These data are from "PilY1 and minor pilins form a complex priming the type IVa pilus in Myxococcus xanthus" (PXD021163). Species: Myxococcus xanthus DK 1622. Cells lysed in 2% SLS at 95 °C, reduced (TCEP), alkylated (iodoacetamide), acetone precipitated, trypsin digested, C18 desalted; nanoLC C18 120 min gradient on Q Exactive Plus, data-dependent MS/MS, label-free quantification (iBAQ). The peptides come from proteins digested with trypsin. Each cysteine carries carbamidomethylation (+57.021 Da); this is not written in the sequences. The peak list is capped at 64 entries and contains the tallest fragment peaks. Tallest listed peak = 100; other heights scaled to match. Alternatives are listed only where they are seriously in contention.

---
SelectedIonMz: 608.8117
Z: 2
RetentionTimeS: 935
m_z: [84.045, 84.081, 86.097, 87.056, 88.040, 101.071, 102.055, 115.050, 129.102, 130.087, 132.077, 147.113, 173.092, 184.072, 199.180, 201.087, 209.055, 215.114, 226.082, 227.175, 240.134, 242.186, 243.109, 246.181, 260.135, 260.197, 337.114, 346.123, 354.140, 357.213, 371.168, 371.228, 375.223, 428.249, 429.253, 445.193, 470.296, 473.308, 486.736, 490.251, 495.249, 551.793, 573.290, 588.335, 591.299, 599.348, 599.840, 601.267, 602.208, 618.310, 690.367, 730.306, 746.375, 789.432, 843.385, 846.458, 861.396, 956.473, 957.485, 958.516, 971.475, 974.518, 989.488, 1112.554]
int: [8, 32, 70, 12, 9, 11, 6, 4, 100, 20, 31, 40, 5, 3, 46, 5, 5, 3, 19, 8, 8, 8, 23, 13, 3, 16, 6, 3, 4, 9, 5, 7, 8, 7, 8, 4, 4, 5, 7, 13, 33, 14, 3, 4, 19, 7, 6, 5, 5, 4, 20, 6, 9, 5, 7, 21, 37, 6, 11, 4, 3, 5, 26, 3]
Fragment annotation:
84.05 E-H2O immonium
84.08 K-NH3 immonium
87.06 a1
101.07 Q immonium
102.06 E immonium
129.10 y1-H2O
130.09 y1-NH3
147.11 y1
215.11 a2
226.08 b2-NH3
243.11 b2
246.18 y2
346.12 TN(+0.98)E internal
354.14 b3-NH3
357.21 y3-H2O
371.17 b3
375.22 y3
445.19 VTN(+0.98)E internal
490.25 y4
551.79 y10^2
573.29 y5-H2O
591.30 y5
690.37 y6
789.43 y7
846.46 y8
957.49 y9-NH3
974.52 y9
Top hit: NQQGVVTN(+0.98)EVK (99%)
Modifications: deamidation on N8
Theoretical neutral mass: 1215.6095 Da
Error: -0.6 ppm
Explained intensity: 50%
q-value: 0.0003
Protein match: Peptidase, M16 (Pitrilysin) family (MXAN_1623, Q1DBU8)
Location: 165-175